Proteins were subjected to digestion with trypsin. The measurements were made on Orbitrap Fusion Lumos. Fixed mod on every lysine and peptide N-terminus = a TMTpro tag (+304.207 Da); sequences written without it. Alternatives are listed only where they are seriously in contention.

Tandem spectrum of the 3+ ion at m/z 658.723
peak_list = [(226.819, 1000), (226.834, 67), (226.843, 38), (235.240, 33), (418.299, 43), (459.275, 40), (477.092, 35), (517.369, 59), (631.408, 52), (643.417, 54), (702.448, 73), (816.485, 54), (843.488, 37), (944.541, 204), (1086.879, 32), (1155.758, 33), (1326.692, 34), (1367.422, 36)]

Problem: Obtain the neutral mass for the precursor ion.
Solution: 1973.147 Da [(m/z − 1.00728) × 3].

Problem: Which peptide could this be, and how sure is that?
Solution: LVNANTITAELLELR [99%]

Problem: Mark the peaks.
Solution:
  643.417 y5
  843.488 y7
  944.541 y8
  418.299 b1
  517.369 b2
  631.408 b3
  702.448 b4
  816.485 b5

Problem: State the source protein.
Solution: Adventurous gliding motility protein S (B9G79_07340, A0A1Z3NDB2), residues 90 to 104.

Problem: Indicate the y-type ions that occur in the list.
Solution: y5, y7 and y8.

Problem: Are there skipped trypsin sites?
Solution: Missed sites: 0.